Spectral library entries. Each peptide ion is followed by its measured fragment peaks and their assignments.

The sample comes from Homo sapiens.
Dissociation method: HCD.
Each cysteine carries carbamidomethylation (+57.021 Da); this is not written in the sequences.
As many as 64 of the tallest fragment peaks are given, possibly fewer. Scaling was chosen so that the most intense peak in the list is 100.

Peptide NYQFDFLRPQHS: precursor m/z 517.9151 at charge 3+
110.071 : 49 <H immonium>
120.081 : 36 <F immonium>
129.102 : 9
136.075 : 75 <Y immonium>
145.060 : 10
146.060 : 17
147.044 : 9
147.112 : 7
164.070 : 9
181.097 : 8
188.071 : 9
191.081 : 12
199.106 : 12
209.091 : 10
225.097 : 12 <y2-H2O>
231.112 : 13
233.091 : 25
243.108 : 33 <y2>
244.129 : 40
248.138 : 12
248.161 : 12
250.118 : 90 <a2>
259.106 : 8
261.086 : 13 <b2-NH3>
263.101 : 7 <int. FD>
272.171 : 7
278.112 : 13 <b2>
292.129 : 9 <int. YQ>
315.165 : 17
320.123 : 8
361.243 : 7
372.120 : 11
374.133 : 7
433.734 : 8 <y7-H2O++>
434.232 : 8 <y7-H2O++ iso1>
442.739 : 18 <y7++>
468.218 : 20 <y4>
500.252 : 18 <y8++>
507.275 : 9
507.768 : 7
508.319 : 12
562.788 : 12
564.785 : 10 <y9-H2O++>
573.786 : 40 <y9++>
585.791 : 9
609.359 : 44
620.299 : 15
624.318 : 21 <y5>
628.808 : 24 <y10-H2O++>
629.303 : 45 <y10-NH3++>
637.814 : 8 <y10++>
722.442 : 45
724.337 : 13
737.403 : 16 <y6>
790.387 : 8
793.479 : 100
884.471 : 18 <y7>
904.473 : 12
999.499 : 35 <y8>
1009.479 : 7
1015.497 : 19
1032.524 : 7
1146.567 : 10 <y9>
1156.554 : 15
Confidence: very high, 99%

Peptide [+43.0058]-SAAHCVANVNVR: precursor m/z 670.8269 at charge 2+
120.081 : 6
127.086 : 4
129.102 : 38
130.086 : 5
136.076 : 7
147.113 : 9
155.093 : 4
158.092 : 3 <y1-NH3>
159.077 : 4
169.097 : 7
175.119 : 23 <y1>
181.108 : 6 <int. AH-CO>
184.072 : 17 <b2-H2O>
186.124 : 4 <int. NV-CO>
202.082 : 7 <b2>
209.103 : 12 <int. AH>
214.118 : 3 <int. NV>
226.119 : 3
273.119 : 6 <b3>
274.187 : 3 <y2>
298.096 : 9 <int. HC>
298.139 : 3
339.177 : 7
356.198 : 3
367.173 : 5
369.134 : 4 <int. AHC>
371.203 : 4 <y3-NH3>
382.184 : 6 <a4>
388.233 : 4 <y3>
393.150 : 3
410.178 : 11 <b4>
411.221 : 3
487.298 : 4 <y4>
499.299 : 9
527.201 : 5
534.771 : 37 <y9++>
542.213 : 4 <a5>
570.208 : 7 <b5>
570.289 : 5 <y10++>
570.335 : 5
601.341 : 10 <y5>
605.809 : 3 <y11++>
635.348 : 5
649.324 : 20
662.312 : 6 <parent-NH3++>
701.318 : 3
728.394 : 4
771.446 : 47 <y7>
774.391 : 6
788.352 : 4
805.899 : 3
821.437 : 5
859.422 : 4
887.418 : 5
913.469 : 4
914.452 : 4 <y8-NH3>
931.477 : 100 <y8>
949.488 : 3
950.577 : 4
1006.519 : 7
1015.514 : 3
1068.536 : 25 <y9>
1139.571 : 7 <y10>
1268.682 : 5
Confidence: very high, 99%

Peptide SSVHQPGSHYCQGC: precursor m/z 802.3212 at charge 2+
175.118 : 38
179.048 : 19 <y1>
236.070 : 10 <y2>
249.096 : 9
266.124 : 34
274.186 : 26
289.096 : 7
301.128 : 30
324.100 : 8
346.116 : 11 <y3-H2O>
347.101 : 11 <y3-NH3>
383.202 : 26 <a4>
398.157 : 24
402.176 : 10
411.197 : 73 <b4>
428.225 : 42
479.787 : 54
492.292 : 43
524.158 : 11 <y4>
527.257 : 7
539.257 : 100 <b5>
542.234 : 10 <int. PGSHY>
561.361 : 7
570.299 : 7
575.642 : 8
575.963 : 10
606.767 : 8
629.278 : 11
665.755 : 29 <y11++>
684.787 : 9 <b12++>
685.390 : 19
713.302 : 9 <b13++>
714.352 : 7
734.836 : 7
743.830 : 12
744.343 : 12
746.809 : 8
757.437 : 8
766.343 : 10
775.319 : 26
784.440 : 9
791.401 : 9
793.804 : 9 <parent-NH3++>
794.308 : 21
800.457 : 21
804.398 : 9
824.281 : 11 <y6>
848.443 : 7
871.375 : 10
917.418 : 9 <b9>
953.955 : 20
954.472 : 8
958.560 : 32
968.352 : 7
993.483 : 7
993.965 : 8
1001.487 : 11
1001.992 : 35
1002.477 : 56
1048.355 : 8 <y9-NH3>
1065.383 : 100 <y9>
1175.437 : 8 <y10-H2O>
1176.419 : 24 <y10-NH3>
1443.610 : 7
Confidence: very high, 99%